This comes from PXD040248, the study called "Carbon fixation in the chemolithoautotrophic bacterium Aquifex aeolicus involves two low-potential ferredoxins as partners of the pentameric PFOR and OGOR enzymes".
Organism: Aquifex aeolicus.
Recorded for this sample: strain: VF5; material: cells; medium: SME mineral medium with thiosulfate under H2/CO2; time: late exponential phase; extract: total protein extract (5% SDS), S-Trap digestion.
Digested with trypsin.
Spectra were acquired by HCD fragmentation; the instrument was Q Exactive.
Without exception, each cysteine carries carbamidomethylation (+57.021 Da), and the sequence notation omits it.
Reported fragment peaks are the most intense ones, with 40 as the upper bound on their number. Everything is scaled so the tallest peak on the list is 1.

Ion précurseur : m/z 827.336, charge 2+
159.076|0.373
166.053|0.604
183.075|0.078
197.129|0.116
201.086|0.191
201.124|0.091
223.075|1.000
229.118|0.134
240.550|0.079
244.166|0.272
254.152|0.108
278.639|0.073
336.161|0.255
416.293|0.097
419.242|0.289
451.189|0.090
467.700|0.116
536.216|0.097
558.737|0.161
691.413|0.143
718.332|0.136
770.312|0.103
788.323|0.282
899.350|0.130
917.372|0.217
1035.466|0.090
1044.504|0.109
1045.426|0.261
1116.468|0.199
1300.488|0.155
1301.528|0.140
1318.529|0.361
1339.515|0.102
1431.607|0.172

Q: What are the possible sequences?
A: EGHTFTDEQASDLGM(ox) (confidence 99%)

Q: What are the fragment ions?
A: 159.076 = a2, 166.053 = y1, 201.124 = int(DL-CO), 223.075 = y2, 229.118 = int(DL), 336.161 = y3, 451.189 = y4, 558.737 = b10²⁺, 770.312 = b7-H2O, 788.323 = b7, 899.350 = b8-H2O, 917.372 = b8, 1045.426 = b9, 1116.468 = b10, 1318.529 = b12, 1431.607 = b13